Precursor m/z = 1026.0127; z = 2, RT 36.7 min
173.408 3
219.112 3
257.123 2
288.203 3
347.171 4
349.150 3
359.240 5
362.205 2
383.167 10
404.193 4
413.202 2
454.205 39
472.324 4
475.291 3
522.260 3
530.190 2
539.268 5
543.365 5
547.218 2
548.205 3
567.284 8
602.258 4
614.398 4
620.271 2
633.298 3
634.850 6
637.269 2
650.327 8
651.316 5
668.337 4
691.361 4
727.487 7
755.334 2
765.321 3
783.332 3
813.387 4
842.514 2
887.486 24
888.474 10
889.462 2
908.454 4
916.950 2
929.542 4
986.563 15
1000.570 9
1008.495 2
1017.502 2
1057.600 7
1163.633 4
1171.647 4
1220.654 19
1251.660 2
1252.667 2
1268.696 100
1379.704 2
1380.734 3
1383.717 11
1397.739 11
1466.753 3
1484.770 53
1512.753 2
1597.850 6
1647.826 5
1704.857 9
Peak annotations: 219.112 b2; 257.123 internal AQG; 288.203 y2; 347.171 b3; 349.150 internal QGY; 359.240 y3; 404.193 b4; 472.324 y4; 543.365 y5; 614.398 y6; 634.850 y13++; 727.487 y7; 755.334 a7; 765.321 b7-H2O; 783.332 b7; 842.514 y8; 908.454 y18-NH3++; 929.542 y9; 986.563 y10; 1017.502 precursor-NH3++; 1057.600 y11; 1171.647 y12; 1251.660 y13-NH3; 1252.667 y13-NH3 isotope; 1268.696 y13; 1397.739 y14; 1466.753 y15-H2O; 1484.770 y15; 1647.826 y16; 1704.857 y17
ID: FAQGYSEPNAGSDLAALALR, 99%
Mods: none
Molecular formula: C90H139N25O30
Monoisotopic mass: 2050.0120 Da
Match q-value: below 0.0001
Source protein: Acryloyl-CoA reductase (NADH) (acrC, A0A0D8FYG6)
Protein's organism: Ferrimicrobium acidiphilum

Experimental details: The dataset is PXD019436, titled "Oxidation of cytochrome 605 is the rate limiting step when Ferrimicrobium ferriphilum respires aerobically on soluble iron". Origin (species): Ferrimicrobium acidiphilum DSM 19497. Conditions of this sample: strain: DSM 19497; material: cells. Protein cleavage by trypsin. For these measurements the instrument was Orbitrap Fusion and fragmentation was done by HCD.